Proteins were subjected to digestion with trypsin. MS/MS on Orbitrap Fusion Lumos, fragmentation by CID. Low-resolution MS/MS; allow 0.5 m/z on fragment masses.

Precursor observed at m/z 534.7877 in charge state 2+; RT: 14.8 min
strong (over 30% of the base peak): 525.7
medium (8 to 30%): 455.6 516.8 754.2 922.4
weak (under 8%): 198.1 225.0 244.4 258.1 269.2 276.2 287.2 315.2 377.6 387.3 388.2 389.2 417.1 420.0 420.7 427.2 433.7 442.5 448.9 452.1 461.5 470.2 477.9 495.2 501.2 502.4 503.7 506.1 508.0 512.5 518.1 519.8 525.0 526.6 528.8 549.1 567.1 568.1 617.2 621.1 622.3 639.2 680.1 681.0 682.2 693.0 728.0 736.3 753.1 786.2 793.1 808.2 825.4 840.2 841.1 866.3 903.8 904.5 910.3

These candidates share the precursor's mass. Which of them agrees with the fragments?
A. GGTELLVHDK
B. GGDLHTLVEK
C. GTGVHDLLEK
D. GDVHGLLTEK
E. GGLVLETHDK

(C)

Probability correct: 99%
Matched peaks:
377.6 y6++
389.2 y3+
427.2 y7++
452.1 b5+
455.6 y8++
506.1 y9++
525.7 prec-H2O++
567.1 b6+
568.1 b6+ isotope
617.2 y5+
680.1 b7+
754.2 y6+
910.3 y8+
922.4 b9+